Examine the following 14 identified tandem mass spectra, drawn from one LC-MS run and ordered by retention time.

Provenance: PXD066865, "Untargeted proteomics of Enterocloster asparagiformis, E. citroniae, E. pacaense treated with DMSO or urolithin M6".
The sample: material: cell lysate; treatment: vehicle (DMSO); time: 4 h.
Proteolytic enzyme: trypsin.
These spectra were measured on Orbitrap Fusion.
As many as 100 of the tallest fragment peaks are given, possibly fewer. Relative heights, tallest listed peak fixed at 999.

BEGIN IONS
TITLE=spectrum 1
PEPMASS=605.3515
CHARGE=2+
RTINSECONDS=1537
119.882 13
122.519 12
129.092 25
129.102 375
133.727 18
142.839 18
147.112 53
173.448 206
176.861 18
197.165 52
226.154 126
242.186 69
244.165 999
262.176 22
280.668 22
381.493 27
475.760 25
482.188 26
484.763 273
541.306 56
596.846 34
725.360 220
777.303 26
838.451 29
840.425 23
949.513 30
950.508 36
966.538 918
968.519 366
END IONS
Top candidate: KIPVREQDPK, probability 90%
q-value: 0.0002
Observed mass: 1208.688 Da
Stretches of unproven order: P3-D8
Interpreted peaks:
129.102  y1-H2O
147.112  y1
226.154  y2-H2O
242.186  b2
244.165  y2
475.760  y8-H2O++
484.763  y8++
541.306  y9++
596.846  p-NH3++
725.360  internal PVREQD
949.513  b8-NH3
950.508  y8-H2O
966.538  b8
968.519  y8

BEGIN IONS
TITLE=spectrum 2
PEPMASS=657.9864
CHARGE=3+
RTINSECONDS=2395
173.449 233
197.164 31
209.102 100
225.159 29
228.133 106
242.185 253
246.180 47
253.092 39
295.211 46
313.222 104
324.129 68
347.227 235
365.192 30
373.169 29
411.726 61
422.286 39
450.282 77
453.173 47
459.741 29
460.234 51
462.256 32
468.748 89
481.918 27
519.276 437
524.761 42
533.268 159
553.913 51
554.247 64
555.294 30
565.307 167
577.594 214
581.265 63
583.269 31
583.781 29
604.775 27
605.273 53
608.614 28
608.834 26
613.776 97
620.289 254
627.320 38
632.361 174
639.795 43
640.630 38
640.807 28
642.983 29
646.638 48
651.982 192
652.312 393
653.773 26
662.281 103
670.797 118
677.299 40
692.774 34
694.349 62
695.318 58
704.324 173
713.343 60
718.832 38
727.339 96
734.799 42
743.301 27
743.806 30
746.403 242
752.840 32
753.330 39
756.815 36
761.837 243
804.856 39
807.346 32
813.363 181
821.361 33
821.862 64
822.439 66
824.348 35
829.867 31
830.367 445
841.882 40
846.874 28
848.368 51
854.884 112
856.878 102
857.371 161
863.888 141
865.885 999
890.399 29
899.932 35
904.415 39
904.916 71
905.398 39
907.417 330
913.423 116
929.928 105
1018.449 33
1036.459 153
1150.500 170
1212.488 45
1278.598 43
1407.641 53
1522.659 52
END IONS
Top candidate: LKAHDEKNEC[+58.0055]NIGDTVK, probability 90%
Protein: Small ribosomal subunit protein uS17 (rpsQ, C0CVH7)
Observed mass: 1970.937 Da
Interpreted peaks:
209.102  internal AH
225.159  b2-NH3
228.133  internal NI
242.185  b2
246.180  y2
253.092  internal HD
295.211  b3-H2O
313.222  b3
324.129  internal AHD
347.227  y3
365.192  y7-NH3++
373.169  internal DEK
411.726  b7++
422.286  a4
450.282  b4
453.173  internal AHDE
459.741  b8-H2O++
460.234  b8-NH3++
462.256  y4
468.748  b8++
519.276  y5
524.761  b9-NH3++
533.268  b9++
553.913  y14+++
554.247  y14+++ M+1
565.307  b5
577.594  y15+++
604.775  b10-H2O++
613.776  b10++
620.289  y16+++
632.361  y6
651.982  p-H2O+++
652.312  p-NH3+++
662.281  b11-NH3++
670.797  b11++
694.349  b6
695.318  y12-H2O++
704.324  y12++
718.832  b12-NH3++
727.339  b12++
746.403  y7
753.330  y13-NH3++
761.837  y13++
804.856  b14-NH3++
813.363  b14++
821.361  y14-H2O++
821.862  y14-H2O++ M+1
822.439  b7
830.367  y14++
854.884  b15-H2O++
856.878  y15-H2O++
857.371  y15-NH3++
863.888  b15++
865.885  y15++
904.415  b16-H2O++
904.916  b16-NH3++
907.417  y8
913.423  b16++
929.928  y16++
1018.449  y9-H2O
1036.459  y9
1150.500  y10
1278.598  y11
1407.641  y12
1522.659  y13

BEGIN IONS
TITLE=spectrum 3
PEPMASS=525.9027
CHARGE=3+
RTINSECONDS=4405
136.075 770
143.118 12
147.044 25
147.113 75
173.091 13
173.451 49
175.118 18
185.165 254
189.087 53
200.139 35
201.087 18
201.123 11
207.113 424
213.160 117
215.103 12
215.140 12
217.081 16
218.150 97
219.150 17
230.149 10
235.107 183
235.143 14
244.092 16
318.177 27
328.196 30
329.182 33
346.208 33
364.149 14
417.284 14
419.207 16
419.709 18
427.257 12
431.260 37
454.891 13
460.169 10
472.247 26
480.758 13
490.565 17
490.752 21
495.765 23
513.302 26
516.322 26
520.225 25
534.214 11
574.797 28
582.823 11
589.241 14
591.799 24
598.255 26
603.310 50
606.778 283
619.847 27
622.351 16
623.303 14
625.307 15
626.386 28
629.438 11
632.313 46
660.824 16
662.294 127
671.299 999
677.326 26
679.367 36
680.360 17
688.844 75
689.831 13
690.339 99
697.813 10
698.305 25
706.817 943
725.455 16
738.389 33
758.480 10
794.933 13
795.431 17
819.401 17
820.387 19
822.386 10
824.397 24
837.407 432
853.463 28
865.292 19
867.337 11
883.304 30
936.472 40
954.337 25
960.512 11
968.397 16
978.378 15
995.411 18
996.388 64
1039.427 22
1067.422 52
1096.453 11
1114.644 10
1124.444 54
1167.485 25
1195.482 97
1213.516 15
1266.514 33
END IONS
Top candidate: YAEC[+58.0055]ARFC[+58.0055]GIQAK, probability 90%
Observed mass: 1574.686 Da
Interpreted peaks:
136.075  Y immonium
147.113  y1
173.091  internal AE-CO
200.139  y2-H2O
201.087  internal AE
201.123  y2-NH3
207.113  a2
218.150  y2
230.149  y4++
235.107  b2
328.196  y3-H2O
329.182  y3-NH3
346.208  y3
364.149  b3
490.752  y8++
520.225  p-NH3+++
606.778  y10++
662.294  y11-H2O++
671.299  y11++
677.326  y6
697.813  y12-H2O++
698.305  y12-NH3++
706.817  y12++
824.397  y7

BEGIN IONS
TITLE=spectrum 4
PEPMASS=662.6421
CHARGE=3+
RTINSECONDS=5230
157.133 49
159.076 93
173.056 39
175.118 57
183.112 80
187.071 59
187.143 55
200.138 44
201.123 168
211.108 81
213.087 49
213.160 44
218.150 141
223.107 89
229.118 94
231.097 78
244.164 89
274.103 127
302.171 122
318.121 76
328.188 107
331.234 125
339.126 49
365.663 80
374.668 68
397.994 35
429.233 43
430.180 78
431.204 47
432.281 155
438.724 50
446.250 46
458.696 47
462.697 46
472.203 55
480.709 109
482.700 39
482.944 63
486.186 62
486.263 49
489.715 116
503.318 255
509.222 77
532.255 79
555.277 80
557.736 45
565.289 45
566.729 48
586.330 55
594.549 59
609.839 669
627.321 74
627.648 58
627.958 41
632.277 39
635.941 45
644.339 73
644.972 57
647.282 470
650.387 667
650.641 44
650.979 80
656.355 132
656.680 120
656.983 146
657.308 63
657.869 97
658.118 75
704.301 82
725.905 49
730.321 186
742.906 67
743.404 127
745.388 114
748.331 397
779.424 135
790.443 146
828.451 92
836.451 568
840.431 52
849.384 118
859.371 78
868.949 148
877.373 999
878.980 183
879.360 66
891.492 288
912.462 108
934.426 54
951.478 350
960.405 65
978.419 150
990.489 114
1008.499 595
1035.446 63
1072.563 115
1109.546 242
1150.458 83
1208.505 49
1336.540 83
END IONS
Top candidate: C[+58.0055]RITDTETGDGEFATLAK, probability 90%
Observed mass: 1984.904 Da
Interpreted peaks:
159.076  internal TG
173.056  internal GD
187.071  internal GE
200.138  y2-H2O
201.123  y2-NH3
213.087  internal TE-H2O
218.150  y2
231.097  internal TE
274.103  internal TGD
318.121  b2
331.234  y3
365.663  b6-H2O++
374.668  b6++
430.180  b7-H2O++
431.204  b3
432.281  y4
480.709  b8-H2O++
489.715  b8++
503.318  y5
509.222  b9-H2O++
532.255  b4
555.277  y11++
566.729  b10-H2O++
647.282  b5
650.387  y6
730.321  b6-H2O
748.331  b6
779.424  y7
836.451  y8
877.373  b7
951.478  y9
960.405  b8-H2O
978.419  b8
990.489  y10-H2O
1008.499  y10
1035.446  b9
1109.546  y11
1150.458  b10
1336.540  b12

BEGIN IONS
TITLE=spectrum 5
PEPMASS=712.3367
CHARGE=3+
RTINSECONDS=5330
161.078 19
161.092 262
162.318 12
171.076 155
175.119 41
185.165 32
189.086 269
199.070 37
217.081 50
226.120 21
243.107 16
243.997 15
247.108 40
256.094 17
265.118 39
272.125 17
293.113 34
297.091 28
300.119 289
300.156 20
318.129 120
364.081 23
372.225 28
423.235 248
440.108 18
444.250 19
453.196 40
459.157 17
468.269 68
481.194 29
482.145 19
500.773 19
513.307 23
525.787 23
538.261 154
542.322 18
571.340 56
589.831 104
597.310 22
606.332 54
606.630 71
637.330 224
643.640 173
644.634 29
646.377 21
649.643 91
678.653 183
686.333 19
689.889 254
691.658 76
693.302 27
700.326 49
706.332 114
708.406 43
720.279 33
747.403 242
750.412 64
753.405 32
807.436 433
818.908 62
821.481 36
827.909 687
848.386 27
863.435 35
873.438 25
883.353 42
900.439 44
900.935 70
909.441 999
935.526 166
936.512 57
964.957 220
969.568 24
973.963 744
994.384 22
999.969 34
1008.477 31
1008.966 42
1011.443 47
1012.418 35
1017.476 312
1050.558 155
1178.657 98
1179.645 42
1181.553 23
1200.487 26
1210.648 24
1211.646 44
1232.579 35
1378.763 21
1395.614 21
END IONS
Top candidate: TSEYC[+58.0055]DSLKDKGLVDTFR, probability 90%
Protein: Glycerol kinase (glpK, A0ABV1DC33)
Observed mass: 2133.988 Da
Interpreted peaks:
161.092  a2
171.076  b2-H2O
175.119  y1
189.086  b2
199.070  internal SE-H2O
217.081  internal SE
265.118  internal EY-CO
293.113  internal EY
300.119  b3-H2O
318.129  b3
364.081  internal C[+58.0055]DS
372.225  internal KDK
423.235  y3
453.196  a4
468.269  y8++
481.194  b4
525.787  y9++
538.261  y4
589.831  y10++
606.630  y15+++
637.330  y5
646.377  y11++
649.643  y16+++
678.653  y17+++
689.889  y12++
693.302  b12++
706.332  p-H2O+++
747.403  y13++
750.412  y6
807.436  y7
818.908  y14-H2O++
827.909  y14++
900.439  y15-H2O++
900.935  y15-NH3++
909.441  y15++
935.526  y8
964.957  y16-H2O++
973.963  y16++
1008.477  y17-H2O++
1008.966  y17-NH3++
1017.476  y17++
1050.558  y9
1178.657  y10
1378.763  y12

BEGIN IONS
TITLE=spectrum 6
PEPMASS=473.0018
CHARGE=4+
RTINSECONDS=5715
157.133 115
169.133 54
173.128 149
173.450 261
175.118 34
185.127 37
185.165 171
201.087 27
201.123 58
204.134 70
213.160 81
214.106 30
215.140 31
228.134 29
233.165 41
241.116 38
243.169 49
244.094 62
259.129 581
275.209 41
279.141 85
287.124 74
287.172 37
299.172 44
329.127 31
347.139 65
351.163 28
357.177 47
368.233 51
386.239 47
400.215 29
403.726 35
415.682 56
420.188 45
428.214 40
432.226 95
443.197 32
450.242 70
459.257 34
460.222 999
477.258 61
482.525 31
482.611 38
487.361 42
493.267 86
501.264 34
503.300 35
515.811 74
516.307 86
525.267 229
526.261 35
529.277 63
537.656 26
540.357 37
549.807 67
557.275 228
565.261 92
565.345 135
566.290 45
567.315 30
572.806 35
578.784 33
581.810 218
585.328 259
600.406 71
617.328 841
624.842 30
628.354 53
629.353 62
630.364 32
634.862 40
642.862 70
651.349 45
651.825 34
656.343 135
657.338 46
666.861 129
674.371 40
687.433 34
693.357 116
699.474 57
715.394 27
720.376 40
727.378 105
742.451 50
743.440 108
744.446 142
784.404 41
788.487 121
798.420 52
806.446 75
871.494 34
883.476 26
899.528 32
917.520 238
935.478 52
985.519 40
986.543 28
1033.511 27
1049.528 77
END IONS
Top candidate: KGC[+58.0055]LPVALNELKDVM[+15.9949]GK, probability 90%
Observed mass: 1887.978 Da
Interpreted peaks:
157.133  internal AL-CO
185.127  internal AL
204.134  y2
228.134  internal LN
244.094  internal NE
279.141  b5++
287.172  y3-CH4SO
299.172  internal ALN
329.127  b3-H2O
347.139  b3
351.163  y3
357.177  internal LNE
386.239  y4-CH4SO
403.726  y7++
428.214  internal ALNE
432.226  y4-H2O
443.197  b4-NH3
450.242  y4
460.222  b4
477.258  y13+++
493.267  y9-CH4SO++
501.264  y5-CH4SO
525.267  y9++
529.277  a5
549.807  y10-CH4SO++
557.275  b5
565.261  y5
572.806  y10-H2O++
581.810  y10++
585.328  y11-CH4SO++
617.328  y11++
634.862  y12-CH4SO++
656.343  b6
666.861  y12++
693.357  y6
715.394  y13++
720.376  b13++
727.378  b7
806.446  y7
935.478  y8
1049.528  y9

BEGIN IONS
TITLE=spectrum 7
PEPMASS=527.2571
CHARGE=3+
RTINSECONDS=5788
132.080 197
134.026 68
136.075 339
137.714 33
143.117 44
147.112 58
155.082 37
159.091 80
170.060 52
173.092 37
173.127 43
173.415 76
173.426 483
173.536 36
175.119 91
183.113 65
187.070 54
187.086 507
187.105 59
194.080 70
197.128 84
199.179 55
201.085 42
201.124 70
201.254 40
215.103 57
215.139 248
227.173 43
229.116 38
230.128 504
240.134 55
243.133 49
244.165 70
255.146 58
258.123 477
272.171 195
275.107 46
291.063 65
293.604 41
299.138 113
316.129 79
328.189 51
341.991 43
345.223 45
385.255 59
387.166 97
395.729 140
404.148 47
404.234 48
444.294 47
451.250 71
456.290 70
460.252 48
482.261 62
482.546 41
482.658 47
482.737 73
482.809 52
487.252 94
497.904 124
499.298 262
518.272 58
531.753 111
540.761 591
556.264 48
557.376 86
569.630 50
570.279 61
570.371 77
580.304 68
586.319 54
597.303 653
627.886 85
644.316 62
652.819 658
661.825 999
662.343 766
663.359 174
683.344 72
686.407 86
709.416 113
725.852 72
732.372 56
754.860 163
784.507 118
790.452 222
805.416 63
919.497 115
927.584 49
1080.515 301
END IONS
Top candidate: AWEIC[+58.0055]EKYNLPR, probability 90%
Protein: Putative translation elongation factor G (CLOSTASPAR_05682, C0D8T3)
Observed mass: 1578.749 Da
Interpreted peaks:
136.075  Y immonium
159.091  W immonium
175.119  y1
215.139  internal EI-CO
230.128  a2
243.133  internal EI
255.146  y2-NH3
258.123  b2
272.171  y2
275.107  internal IC[+58.0055]
291.063  internal C[+58.0055]E
316.129  internal WE
385.255  y3
387.166  b3
395.729  y6++
404.148  internal EIC[+58.0055]
451.250  y7-H2O++
460.252  y7++
499.298  y4
531.753  y8-H2O++
540.761  y8++
597.303  y9++
652.819  y10-H2O++
661.825  y10++
754.860  y11++
790.452  y6
919.497  y7
1080.515  y8

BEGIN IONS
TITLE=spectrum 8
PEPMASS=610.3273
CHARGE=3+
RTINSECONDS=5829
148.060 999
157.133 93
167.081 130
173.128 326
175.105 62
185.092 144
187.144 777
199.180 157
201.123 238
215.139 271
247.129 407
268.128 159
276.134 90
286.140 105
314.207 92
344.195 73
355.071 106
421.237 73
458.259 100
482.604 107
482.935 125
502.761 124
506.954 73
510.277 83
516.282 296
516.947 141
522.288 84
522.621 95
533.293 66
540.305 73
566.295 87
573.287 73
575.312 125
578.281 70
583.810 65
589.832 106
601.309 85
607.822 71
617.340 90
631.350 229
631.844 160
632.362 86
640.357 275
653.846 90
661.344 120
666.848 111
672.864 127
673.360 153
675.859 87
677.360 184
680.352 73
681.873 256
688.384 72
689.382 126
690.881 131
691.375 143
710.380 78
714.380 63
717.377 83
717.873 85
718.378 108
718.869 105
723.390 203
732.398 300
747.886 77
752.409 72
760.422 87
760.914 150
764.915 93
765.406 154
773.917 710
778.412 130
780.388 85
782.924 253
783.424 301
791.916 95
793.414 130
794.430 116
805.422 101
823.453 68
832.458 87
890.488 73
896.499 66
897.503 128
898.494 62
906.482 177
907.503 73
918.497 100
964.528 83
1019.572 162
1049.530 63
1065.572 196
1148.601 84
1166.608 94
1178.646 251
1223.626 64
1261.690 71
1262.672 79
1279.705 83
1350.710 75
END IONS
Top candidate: TIKDGKFQFLTTTTVE, probability 99%
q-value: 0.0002
Observed mass: 1827.960 Da
Stretches of unproven order: T1-I2, K3-D4, G5-Q8
Interpreted peaks:
148.060  y1
187.144  a2
215.139  b2
247.129  y2
458.259  b4
533.293  b9++
589.832  b10++
631.350  b11-H2O++
631.844  b11-NH3++
640.357  b11++
677.360  y12-H2O++
681.873  b12-H2O++
690.881  b12++
732.398  b13-H2O++
782.924  b14-H2O++
783.424  b14-NH3++
791.916  b14++
832.458  b15-H2O++
918.497  b8
1065.572  b9
1178.646  b10
1261.690  b11-H2O
1262.672  b11-NH3
1279.705  b11

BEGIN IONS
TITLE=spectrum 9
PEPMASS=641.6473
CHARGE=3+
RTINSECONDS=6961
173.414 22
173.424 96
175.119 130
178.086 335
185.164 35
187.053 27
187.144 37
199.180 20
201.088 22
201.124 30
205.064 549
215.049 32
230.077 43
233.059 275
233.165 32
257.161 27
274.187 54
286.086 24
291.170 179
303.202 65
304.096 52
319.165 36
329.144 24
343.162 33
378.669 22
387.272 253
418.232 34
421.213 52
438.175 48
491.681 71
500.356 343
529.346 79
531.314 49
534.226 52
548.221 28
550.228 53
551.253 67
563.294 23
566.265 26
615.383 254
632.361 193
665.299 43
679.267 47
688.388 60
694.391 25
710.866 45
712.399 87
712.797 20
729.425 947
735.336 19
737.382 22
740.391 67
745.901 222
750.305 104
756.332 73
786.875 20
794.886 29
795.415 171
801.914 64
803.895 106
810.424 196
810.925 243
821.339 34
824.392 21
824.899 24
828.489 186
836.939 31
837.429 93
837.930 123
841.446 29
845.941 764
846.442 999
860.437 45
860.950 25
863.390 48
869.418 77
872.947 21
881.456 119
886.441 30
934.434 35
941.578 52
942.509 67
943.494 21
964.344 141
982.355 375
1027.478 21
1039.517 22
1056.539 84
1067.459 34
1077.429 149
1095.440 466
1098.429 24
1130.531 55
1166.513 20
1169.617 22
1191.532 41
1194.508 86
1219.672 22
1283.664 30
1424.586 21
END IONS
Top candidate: C[+58.0055]AAEDRYDLVNDILVR, probability 90%
Observed mass: 1921.920 Da
Interpreted peaks:
175.119  y1
201.088  internal AE
205.064  a2
215.049  b2-H2O
230.077  internal ND
233.059  b2
257.161  y2-NH3
274.187  y2
286.086  b3-H2O
304.096  b3
329.144  internal VND
343.162  internal NDI
387.272  y3
491.681  b8++
500.356  y4
548.221  b9++
550.228  internal DRYD
615.383  y5
688.388  y11++
712.399  y6-NH3
729.425  y6
737.382  y12-NH3++
745.901  y12++
801.914  y13-NH3++
810.424  y13++
810.925  y13++ M+1
828.489  y7
836.939  y14-H2O++
837.429  y14-NH3++
837.930  y14-NH3++ M+1
845.941  y14++
846.442  y14++ M+1
872.947  y15-NH3++
881.456  y15++
941.578  y8
964.344  b8-H2O
982.355  b8
1077.429  b9-H2O
1095.440  b9
1166.513  a10
1194.508  b10
1219.672  y10

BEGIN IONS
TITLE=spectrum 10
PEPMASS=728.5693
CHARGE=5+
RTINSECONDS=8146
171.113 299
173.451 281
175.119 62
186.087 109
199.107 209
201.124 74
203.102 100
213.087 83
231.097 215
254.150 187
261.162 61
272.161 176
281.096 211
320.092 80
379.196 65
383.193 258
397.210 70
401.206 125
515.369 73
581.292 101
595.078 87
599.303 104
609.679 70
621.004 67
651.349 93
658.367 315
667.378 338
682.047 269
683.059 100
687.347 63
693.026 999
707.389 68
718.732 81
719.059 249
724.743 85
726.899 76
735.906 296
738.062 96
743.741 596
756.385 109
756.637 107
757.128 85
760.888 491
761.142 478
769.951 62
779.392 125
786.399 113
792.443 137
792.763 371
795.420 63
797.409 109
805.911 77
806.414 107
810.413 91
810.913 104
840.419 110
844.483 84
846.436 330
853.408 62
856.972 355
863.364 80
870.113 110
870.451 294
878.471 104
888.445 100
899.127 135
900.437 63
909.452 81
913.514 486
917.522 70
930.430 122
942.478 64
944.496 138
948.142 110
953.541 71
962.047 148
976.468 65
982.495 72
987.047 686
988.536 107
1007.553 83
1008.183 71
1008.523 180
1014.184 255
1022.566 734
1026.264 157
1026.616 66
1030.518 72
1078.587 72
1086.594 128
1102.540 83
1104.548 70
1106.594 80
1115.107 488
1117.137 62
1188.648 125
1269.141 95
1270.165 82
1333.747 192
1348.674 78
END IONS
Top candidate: GITEPTPTFSAC[+58.0055]FGQAFLELHPTKYAEELVKR, probability 90%
Observed mass: 3637.810 Da
Interpreted peaks:
171.113  b2
175.119  y1
186.087  internal GQ
199.107  internal PT
203.102  internal TE-CO
213.087  internal TE-H2O
231.097  internal TE
254.150  b3-H2O
261.162  internal FL
272.161  b3
320.092  internal SAC[+58.0055]
383.193  b4-H2O
397.210  internal PTPT
401.206  b4
515.369  y4
581.292  b6-H2O
599.303  b6
658.367  y16+++
667.378  y11++
682.047  y17+++
726.899  y12-H2O++
735.906  y12++
743.741  y19+++
779.392  b8-H2O
792.443  y13++
792.763  y20+++
797.409  b8
844.483  y7
846.436  y21+++
856.972  y14++
870.113  y22+++
870.451  y22+++ M+1
899.127  y23+++
913.514  y15++
948.142  y24+++
987.047  y16++
1007.553  y8
1014.184  y26+++
1022.566  y17++
1086.594  y18++
1102.540  b11
1106.594  y19-NH3++
1115.107  y19++
1188.648  y20++
1269.141  y21++
1333.747  y11

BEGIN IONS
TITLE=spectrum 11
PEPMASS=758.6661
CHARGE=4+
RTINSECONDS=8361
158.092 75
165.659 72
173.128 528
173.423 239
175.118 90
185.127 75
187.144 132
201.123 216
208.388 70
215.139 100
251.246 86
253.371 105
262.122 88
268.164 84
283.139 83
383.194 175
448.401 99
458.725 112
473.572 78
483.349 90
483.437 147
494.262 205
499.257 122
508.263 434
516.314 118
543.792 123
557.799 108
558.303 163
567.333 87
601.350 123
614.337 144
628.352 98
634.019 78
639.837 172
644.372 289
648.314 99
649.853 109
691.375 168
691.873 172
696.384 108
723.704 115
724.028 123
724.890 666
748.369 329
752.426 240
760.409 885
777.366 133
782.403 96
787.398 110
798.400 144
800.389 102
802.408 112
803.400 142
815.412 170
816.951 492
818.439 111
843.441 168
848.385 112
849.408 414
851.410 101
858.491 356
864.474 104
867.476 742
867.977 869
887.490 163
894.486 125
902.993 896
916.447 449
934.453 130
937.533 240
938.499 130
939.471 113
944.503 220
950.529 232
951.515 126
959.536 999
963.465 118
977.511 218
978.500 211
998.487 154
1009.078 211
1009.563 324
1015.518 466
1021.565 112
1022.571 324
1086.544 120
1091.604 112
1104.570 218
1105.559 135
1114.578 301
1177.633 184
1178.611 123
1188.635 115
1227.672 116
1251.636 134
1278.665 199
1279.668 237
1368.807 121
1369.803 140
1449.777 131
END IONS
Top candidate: SLGSNNKTNVVLATLAGLTSLKTPEEFAR, probability 99%
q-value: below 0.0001
Observed mass: 3030.635 Da
Stretches of unproven order: S1-L2, G3-N5, N6-T8, S20-L21, P24-A28
Interpreted peaks:
158.092  y1-NH3
173.128  a2
175.118  y1
185.127  internal LA
187.144  internal TL-CO
201.123  b2
215.139  internal TL
458.725  b9++
499.257  b10-H2O++
508.263  b10++
557.799  b11++
614.337  b12++
639.837  y11++
649.853  b13++
691.375  b14-H2O++
691.873  b14-NH3++
696.384  y12++
724.890  y13++
748.369  y6
760.409  y14++
802.408  b8
816.951  y15++
849.408  y7
858.491  y24+++
867.476  y16++
867.977  y16++ M+1
894.486  y17-NH3++
902.993  y17++
916.447  b9
944.503  y27+++
950.529  y18-H2O++
959.536  y18++
977.511  y8
998.487  b10-NH3
1009.078  y19++
1015.518  b10
1114.578  b11
1177.633  y10
1227.672  b12
1278.665  y11
1279.668  y11 M+1

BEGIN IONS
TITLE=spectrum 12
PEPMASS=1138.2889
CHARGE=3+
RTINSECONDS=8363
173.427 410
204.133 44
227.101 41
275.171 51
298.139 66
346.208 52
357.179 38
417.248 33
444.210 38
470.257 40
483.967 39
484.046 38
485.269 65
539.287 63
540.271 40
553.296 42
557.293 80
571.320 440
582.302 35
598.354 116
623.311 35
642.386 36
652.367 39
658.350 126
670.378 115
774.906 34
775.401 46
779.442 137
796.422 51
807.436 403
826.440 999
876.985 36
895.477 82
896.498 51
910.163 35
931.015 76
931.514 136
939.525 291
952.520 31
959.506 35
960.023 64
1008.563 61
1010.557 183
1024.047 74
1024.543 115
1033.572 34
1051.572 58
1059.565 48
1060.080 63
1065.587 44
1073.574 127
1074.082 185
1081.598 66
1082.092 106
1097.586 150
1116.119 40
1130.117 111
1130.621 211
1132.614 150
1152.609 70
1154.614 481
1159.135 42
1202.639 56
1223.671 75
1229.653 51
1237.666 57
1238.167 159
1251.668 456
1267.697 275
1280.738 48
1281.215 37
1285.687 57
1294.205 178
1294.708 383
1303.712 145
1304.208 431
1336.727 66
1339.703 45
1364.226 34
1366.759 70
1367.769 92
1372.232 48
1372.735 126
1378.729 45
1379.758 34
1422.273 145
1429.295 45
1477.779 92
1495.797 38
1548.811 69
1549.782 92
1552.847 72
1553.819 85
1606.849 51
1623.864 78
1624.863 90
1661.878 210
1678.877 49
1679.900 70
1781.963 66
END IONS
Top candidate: SLDQLLHPTFVPEALKAGEVIGSALPASPGAAAGK, probability 99%
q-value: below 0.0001
Observed mass: 3411.845 Da
Stretches of unproven order: S1-L2, D3-Q4, P8-F10, P12-E13, P26-A27, P29-G30, G34-K35
Interpreted peaks:
204.133  y2
227.101  internal PE
275.171  y3
298.139  b3-H2O
346.208  y4
357.179  internal LDQ
417.248  y5
444.210  b4
470.257  y11++
539.287  b5-H2O
540.271  b5-NH3
557.293  b5
571.320  y7
642.386  a6
652.367  b6-H2O
658.350  y8
670.378  b6
774.906  b14++
775.401  b14++ M+1
779.442  a7
807.436  b7
826.440  y10
931.015  b17++
931.514  b17++ M+1
939.525  y11
959.506  b18++
960.023  y22-NH3++
1010.557  y12
1024.047  b19++
1024.543  y23-NH3++
1073.574  b20++
1074.082  b20++ M+1
1081.598  y24++
1082.092  y24++ M+1
1097.586  y13
1130.117  b21++
1130.621  b21++ M+1
1132.614  p-NH3+++
1152.609  b10
1154.614  y14
1223.671  a11
1237.666  b24++
1238.167  b24++ M+1
1251.668  b11
1267.697  y15
1285.687  b25-NH3++
1294.205  b25++
1294.708  y28-H2O++
1303.712  y28++
1304.208  y28++ M+1
1366.759  y16
1367.769  y16 M+1
1372.232  y29++
1372.735  y29++ M+1
1477.779  b13
1495.797  y17
1548.811  b14
1552.847  y18
1606.849  y33++
1623.864  y19
1624.863  b34-H2O++
1661.878  b15

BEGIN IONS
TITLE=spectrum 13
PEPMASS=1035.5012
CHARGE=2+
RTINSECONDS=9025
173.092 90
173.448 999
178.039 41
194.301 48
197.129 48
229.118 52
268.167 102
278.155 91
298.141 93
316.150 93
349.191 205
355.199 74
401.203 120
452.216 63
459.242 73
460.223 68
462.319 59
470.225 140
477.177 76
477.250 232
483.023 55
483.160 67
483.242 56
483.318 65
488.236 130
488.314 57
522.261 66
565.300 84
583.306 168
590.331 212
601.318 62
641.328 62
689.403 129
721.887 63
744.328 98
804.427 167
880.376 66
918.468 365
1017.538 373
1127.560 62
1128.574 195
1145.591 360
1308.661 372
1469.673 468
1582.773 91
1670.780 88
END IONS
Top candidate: ATLDSLC[+58.0055]YQVNDVLQAMK, probability 90%
Protein: Glycerol kinase (glpK, A0ABV1DC33)
Observed mass: 2068.988 Da
Interpreted peaks:
173.092  b2
229.118  internal LD
268.167  b3-H2O
278.155  y2
298.141  internal LDS-H2O
316.150  internal LDS
349.191  y3
401.203  b4
460.223  y4-NH3
470.225  b5-H2O
477.250  y4
488.236  b5
583.306  b6-H2O
590.331  y5
601.318  b6
689.403  y6
744.328  b7-H2O
804.427  y7
918.468  y8
1017.538  y9
1128.574  y10-NH3
1145.591  y10
1308.661  y11
1469.673  y12
1582.773  y13

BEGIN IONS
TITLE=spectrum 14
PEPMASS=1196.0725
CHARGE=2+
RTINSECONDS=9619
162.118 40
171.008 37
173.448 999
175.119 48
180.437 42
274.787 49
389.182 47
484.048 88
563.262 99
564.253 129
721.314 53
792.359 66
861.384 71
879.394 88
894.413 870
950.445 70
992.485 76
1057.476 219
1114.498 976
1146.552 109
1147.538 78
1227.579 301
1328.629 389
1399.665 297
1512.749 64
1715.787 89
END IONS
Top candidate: LAAC[+58.0055]FLDSLATLGYPAYGC[+58.0055]GIR, probability 90%
Observed mass: 2390.130 Da
Interpreted peaks:
175.119  y1
389.182  internal GYPA
563.262  y5
564.253  b5
792.359  b7
861.384  b8-H2O
879.394  b8
894.413  y8
1057.476  y9
1114.498  y10
1146.552  b11-H2O
1227.579  y11
1328.629  y12
1399.665  y13
1512.749  y14